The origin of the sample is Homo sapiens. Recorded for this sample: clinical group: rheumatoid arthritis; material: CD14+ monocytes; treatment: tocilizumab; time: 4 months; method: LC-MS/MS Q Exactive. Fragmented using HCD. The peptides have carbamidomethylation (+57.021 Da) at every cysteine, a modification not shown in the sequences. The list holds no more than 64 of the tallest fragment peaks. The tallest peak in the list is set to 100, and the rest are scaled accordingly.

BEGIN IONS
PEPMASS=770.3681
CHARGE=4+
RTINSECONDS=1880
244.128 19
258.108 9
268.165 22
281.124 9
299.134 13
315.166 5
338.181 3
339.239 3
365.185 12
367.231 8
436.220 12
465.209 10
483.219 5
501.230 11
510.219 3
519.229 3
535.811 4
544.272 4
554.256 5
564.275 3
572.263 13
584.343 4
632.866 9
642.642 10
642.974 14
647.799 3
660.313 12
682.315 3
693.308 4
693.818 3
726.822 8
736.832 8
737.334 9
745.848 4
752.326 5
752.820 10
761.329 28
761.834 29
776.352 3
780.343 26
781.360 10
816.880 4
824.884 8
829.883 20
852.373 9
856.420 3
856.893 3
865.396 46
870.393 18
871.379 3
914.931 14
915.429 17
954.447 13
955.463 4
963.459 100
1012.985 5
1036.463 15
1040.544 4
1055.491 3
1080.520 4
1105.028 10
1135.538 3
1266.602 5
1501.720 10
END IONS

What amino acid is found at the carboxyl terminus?
K, lysine.

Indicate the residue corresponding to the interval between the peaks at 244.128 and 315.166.
That is a gap of 71.038, so it matches alanine (A) (residue mass 71.037).

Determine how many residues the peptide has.
The peptide is 33 residues long.

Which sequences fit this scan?
#1 SGVAGEAPSNPSVPVAVSSGPGRGDADSHASMK | near certain, 99%

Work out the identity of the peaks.
244.128 = b3 | 258.108 = int AGE | 268.165 = int PVA | 281.124 = int PSN-H2O | 299.134 = int PSN | 315.166 = b4 | 365.185 = y3 | 367.231 = int VPVA | 436.220 = y4 | 483.219 = b6-H2O | 501.230 = b6 | 544.272 = a7 | 554.256 = b7-H2O | 572.263 = b7 | 642.642 = y20+++ | 642.974 = y20+++ M+1 | 660.313 = y6 | 693.308 = y14++ | 736.832 = y15++ | 737.334 = y15++ M+1 | 780.343 = y16++ | 829.883 = y17++ | 852.373 = b10-H2O | 856.893 = y18-NH3++ | 865.396 = y18++ | 870.393 = b10 | 914.931 = y19++ | 915.429 = y19++ M+1 | 954.447 = y20-H2O++ | 963.459 = y20++ | 1012.985 = y21++ | 1036.463 = b12-H2O | 1105.028 = y23++ | 1135.538 = b13-H2O

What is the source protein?
FH1/FH2 domain-containing protein 1 (FHOD1, Q9Y613), residues 1022 to 1054.

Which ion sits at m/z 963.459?
The ion y20++ accounts for m/z 963.459: the last 20 residues (PVAVSSGPGRGDADSHASMK), charge 2+.

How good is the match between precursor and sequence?
Calc. m/z 770.3691, error -1.3 ppm.